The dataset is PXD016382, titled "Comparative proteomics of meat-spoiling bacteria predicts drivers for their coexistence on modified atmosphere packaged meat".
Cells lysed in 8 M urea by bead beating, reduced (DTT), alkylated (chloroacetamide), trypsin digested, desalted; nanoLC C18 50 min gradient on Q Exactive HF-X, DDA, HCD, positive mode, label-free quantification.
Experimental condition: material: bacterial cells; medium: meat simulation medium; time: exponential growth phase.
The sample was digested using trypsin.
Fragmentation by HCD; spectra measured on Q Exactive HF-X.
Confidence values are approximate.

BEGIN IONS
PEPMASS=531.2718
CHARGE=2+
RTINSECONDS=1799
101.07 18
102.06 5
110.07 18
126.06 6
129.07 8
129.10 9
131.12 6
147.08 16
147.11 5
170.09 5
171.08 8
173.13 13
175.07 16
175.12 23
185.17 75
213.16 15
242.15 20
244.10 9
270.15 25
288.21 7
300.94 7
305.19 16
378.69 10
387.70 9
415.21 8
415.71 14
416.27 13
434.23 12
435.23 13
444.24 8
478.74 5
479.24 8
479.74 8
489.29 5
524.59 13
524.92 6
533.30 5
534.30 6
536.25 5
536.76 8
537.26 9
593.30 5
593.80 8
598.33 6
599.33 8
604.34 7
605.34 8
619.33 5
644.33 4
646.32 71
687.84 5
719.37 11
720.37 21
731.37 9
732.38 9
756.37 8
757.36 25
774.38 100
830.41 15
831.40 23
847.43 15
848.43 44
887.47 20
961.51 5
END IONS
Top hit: SSIQDDQIR
Estimated probability: 99%
Mods: none
Formula: C42H72N14O18
Calculated mass: 1060.5149 Da
Mass error: +13.3 ppm
Matched intensity: 46%
Cleavages seen: 6 of 8
Neutral mass: 1060.529 Da
Interpreted peaks:
- 101.07: imm Q
- 147.08: a2+
- 175.07: b2+
- 175.12: y1+
- 242.15: internal IQ
- 244.10: internal QD
- 270.15: b3-H2O+
- 288.21: y2+
- 378.69: y6-H2O++
- 387.70: y6++
- 416.27: y3+
- 435.23: y7-H2O++
- 444.24: y7++
- 479.24: y8-NH3++
- 479.74: y8-NH3++ isotope
- 646.32: y5+
- 756.37: y6-H2O+
- 757.36: y6-NH3+
- 774.38: y6+
- 887.47: y7+
Another precursor seems to contribute: VIQDAVEGTK/2 at m/z 530.30, with y1+ 147.11, b2+ 213.16, y3+ 305.19, y4+ 434.23, y5+ 533.30, y6+ 604.34, y7+ 719.37, y8+ 847.43